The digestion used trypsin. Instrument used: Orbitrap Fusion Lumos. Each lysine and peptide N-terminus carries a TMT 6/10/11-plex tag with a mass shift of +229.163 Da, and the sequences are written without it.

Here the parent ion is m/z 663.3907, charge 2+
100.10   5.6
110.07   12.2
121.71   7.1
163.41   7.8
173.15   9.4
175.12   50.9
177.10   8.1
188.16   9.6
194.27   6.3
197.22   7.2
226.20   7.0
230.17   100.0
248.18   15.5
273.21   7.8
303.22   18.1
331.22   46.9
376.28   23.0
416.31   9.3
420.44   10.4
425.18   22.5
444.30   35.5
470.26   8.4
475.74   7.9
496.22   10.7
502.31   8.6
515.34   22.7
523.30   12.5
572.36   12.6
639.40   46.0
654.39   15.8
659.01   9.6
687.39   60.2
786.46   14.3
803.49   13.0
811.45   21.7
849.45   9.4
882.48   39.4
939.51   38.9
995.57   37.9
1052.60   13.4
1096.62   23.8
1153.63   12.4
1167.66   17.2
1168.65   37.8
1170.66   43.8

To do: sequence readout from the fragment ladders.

The precursor at m/z 663.3907 with charge 2+ has a neutral mass of 1324.767 Da.

y series, read from the C-terminus, starting from water plus a proton (19.018):
y1 175.12: +156.10 = R
y? 639.40: +464.28 = a gap, not read here
y? 811.45: +172.05 = a gap (could be D + G, in either order)
y? 882.48: +71.03 = A
y? 995.57: +113.09 = L/I
From the final y ion to the full peptide (MH+): 330.20 = T with the terminal +229.16

b series, reading in from the N-terminus, initial value a proton (1.007):
b1 331.22: +330.21 = T with the terminal +229.16
b2 444.30: +113.08 = L/I
b3 515.34: +71.04 = A
b4 572.36: +57.02 = G
b5 687.39: +115.03 = D
b6 786.46: +99.07 = V
b7 939.51: +153.05 = H(+15.99)
b8 1052.60: +113.09 = L/I
From: last b ion; to: whole peptide (MH+ - H2O); difference: 255.16 = a gap (could be R + V, in either order)

Between the cleavages of b 1052.60 and y 175.12, by the precursor mass: 99.06 = V

The peptide assignment is TLAGDVH[Oxidation]IVR, for which the calculated mass is 1324.767 Da. The ladders do not distinguish L from I.

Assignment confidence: fairly confident, 90%
Ion assignments: H immonium at 110.07; y1 at 175.12; intact tag at 230.17; a1 at 303.22; b1 at 331.22; a2 at 416.31; internal GDVH[Oxidation] at 425.18; b2 at 444.30; b7²⁺ at 470.26; b3 at 515.34; y4-NH3 at 523.30; b4 at 572.36; y5 at 639.40; p-H2O²⁺ at 654.39; b5 at 687.39; b6 at 786.46; y7 at 811.45; y8 at 882.48; b7 at 939.51; y9 at 995.57; b8 at 1052.60